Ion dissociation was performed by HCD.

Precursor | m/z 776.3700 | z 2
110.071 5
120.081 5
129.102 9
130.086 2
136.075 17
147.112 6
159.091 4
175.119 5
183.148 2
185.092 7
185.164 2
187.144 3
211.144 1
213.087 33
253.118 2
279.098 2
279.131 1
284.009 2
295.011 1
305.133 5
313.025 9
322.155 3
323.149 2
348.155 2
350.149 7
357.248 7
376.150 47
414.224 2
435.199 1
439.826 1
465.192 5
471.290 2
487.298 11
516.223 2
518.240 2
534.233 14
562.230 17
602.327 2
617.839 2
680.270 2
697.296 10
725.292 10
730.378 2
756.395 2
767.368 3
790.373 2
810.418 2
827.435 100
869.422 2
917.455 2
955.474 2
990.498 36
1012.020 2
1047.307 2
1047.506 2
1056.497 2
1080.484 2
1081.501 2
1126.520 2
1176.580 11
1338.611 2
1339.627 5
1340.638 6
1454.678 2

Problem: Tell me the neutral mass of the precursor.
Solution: Take the m/z, subtract 1.00728, multiply what remains by 2, and you get 1550.725 Da.

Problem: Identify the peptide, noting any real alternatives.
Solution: PDYWYPQDLQAR (90%)

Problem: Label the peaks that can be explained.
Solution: 175.119 y1; 487.298 y4; 602.327 y5; 730.378 y6; 827.435 y7; 414.224 y7^2; 990.498 y8; 1176.580 y9; 1454.678 y11; 213.087 b2; 376.150 b3; 562.230 b4; 725.292 b5; 185.092 a2; 348.155 a3; 534.233 a4; 697.296 a5; 279.098 internal DY; 322.155 internal YW-CO; 350.149 internal YW; 136.075 imm(Y); 159.091 imm(W)

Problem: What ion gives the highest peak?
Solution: Identity of m/z 827.435: y7 - the last 7 residues (PQDLQAR), charge 1+.

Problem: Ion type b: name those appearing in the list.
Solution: b2, b3, b4 and b5.

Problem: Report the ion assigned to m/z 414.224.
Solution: It is y7^2 at m/z 414.224: the last 7 residues (PQDLQAR), charge 2+.

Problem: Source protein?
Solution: Glutathione S-transferase theta-1 (GSTT1, P30711), residues 81 to 92.